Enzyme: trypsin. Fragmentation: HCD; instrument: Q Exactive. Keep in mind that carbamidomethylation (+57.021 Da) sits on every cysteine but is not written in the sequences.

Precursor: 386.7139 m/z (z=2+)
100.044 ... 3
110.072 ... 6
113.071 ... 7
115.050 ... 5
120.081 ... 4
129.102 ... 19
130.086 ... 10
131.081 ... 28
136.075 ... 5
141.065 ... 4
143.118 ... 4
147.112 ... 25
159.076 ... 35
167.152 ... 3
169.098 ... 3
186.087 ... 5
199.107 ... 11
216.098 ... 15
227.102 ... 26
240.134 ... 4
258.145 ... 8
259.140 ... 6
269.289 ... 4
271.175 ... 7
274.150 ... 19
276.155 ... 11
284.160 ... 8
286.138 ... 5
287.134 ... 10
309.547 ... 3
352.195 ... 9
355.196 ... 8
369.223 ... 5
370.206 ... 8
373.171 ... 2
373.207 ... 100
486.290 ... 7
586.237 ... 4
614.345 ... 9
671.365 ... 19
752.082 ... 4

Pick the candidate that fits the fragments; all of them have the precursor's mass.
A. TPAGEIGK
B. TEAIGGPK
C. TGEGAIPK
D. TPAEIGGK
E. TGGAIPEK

TGGAIPEK, choice E.

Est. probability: 99%
Ion assignments: 147.112: y1, 276.155: y2, 373.207: y3, 486.290: y4, 614.345: y6, 671.365: y7, 159.076: b2, 216.098: b3, 287.134: b4, 129.102: y1-H2O, 130.086: y1-NH3, 258.145: y2-H2O, 355.196: y3-H2O, 141.065: b2-H2O, 131.081: a2, 259.140: a4, 115.050: int GG, 186.087: int GGA, 199.107: int PE-CO, 227.102: int PE